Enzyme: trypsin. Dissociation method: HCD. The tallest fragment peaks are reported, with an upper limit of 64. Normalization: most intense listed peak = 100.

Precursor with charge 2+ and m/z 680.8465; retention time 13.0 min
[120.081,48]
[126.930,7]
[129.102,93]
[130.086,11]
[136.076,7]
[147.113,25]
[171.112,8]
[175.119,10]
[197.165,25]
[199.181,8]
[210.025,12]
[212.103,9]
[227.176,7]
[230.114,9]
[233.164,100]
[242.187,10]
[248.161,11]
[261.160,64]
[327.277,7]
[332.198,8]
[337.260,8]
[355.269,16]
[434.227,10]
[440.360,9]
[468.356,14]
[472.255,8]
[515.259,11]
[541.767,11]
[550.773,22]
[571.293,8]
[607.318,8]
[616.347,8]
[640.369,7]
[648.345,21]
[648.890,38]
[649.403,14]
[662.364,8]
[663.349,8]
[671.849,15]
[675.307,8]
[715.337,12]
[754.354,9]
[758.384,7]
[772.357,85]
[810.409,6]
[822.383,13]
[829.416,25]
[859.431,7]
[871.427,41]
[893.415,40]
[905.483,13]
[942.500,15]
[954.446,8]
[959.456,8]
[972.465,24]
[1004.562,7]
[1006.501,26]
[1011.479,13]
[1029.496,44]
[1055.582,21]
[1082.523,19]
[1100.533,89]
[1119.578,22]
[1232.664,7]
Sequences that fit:
* FLAGTVGGSHGTEK (prob. 0.99)
Modifications: none; Elemental formula: C59H93N17O20; Theoretical neutral mass: 1359.6783 Da; Mass error: +0.1 ppm; Bond coverage: 10 of 13; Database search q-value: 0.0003; Observed mass: 1359.678 Da; Residues whose order the peaks leave open: G8-S9, G11-E13
Fragment assignments: 147.113 y1 | 434.227 y4 | 571.293 y5 | 715.337 y7 | 772.357 y8 | 871.427 y9 | 972.465 y10 | 1029.496 y11 | 515.259 y11(2+) | 1100.533 y12 | 550.773 y12(2+) | 607.318 y13(2+) | 261.160 b2 | 332.198 b3 | 129.102 y1-H2O | 130.086 y1-NH3 | 754.354 y8-H2O | 1011.479 y11-H2O | 1082.523 y12-H2O | 541.767 y12-H2O(2+) | 472.255 b5-H2O | 233.164 a2 | 671.849 p-H2O(2+) | 212.103 internal AGT-H2O | 230.114 internal AGT | 120.081 imm F
Probably co-isolated: KLLIANNGM(ox)AATK, charge 2, m/z 680.88; its peaks: 242.187 b2 | 248.161 y2 | 355.269 b3 | 468.356 b4 | 822.383 y8 | 893.415 y9 | 1006.501 y10 | 1119.578 y11 | 1232.664 y12